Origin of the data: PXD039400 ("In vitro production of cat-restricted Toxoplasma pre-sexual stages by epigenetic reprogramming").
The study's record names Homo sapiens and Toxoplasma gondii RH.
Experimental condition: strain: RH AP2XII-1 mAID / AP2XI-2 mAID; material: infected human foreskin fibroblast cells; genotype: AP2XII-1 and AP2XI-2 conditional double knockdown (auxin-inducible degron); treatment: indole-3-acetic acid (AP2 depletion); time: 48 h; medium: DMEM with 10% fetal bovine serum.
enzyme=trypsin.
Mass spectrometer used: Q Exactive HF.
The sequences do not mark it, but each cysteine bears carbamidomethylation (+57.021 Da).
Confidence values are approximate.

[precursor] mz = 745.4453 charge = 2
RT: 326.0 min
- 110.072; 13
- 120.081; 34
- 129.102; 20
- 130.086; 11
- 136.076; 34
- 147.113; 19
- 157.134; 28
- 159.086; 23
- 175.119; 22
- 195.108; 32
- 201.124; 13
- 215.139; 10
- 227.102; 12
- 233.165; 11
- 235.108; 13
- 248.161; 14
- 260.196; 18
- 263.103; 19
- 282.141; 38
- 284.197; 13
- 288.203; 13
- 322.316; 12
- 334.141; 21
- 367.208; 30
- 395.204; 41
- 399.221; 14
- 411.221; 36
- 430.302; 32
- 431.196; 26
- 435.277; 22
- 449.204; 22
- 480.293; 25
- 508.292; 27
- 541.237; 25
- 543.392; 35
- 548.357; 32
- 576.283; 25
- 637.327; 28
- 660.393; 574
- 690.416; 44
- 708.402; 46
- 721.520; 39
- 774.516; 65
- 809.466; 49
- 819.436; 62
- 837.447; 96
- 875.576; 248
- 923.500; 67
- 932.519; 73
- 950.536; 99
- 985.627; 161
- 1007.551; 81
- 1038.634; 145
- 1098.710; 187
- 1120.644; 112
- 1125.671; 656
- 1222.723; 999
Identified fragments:
| m/z | ion |
|---|---|
| 175.119 | y1 +R |
| 435.277 | y3 +LF |
| 548.357 | y4 +L |
| 774.516 | y6 +II |
| 875.576 | y7 +T |
| 1038.634 | y8 +Y |
| 1125.671 | y9 +S |
| 1222.723 | y10 +P |
| 660.393 | y11++ +P |
| 215.139 | internal TI |
| 449.204 | internal PSYT |
| 120.081 | immonium F |
| 136.076 | immonium Y |
Best match: GLPPSYTIILLFR
Conf.: 0.99
Modifications: none
Calculated monoisotopic mass: 1488.8704 Da
Precursor error: +3.8 ppm
Share of listed intensity explained: 61%
Backbone bonds with an ion: 9 of 12
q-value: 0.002
Source protein: Collagen alpha-1(XII) chain (COL12A1, Q99715)
Position in protein: 2572-2584
Neutral mass: 1488.876 Da
Peptide ends: one end was not made by the enzyme
Residues the ladder does not order: G1-L2, L11-F12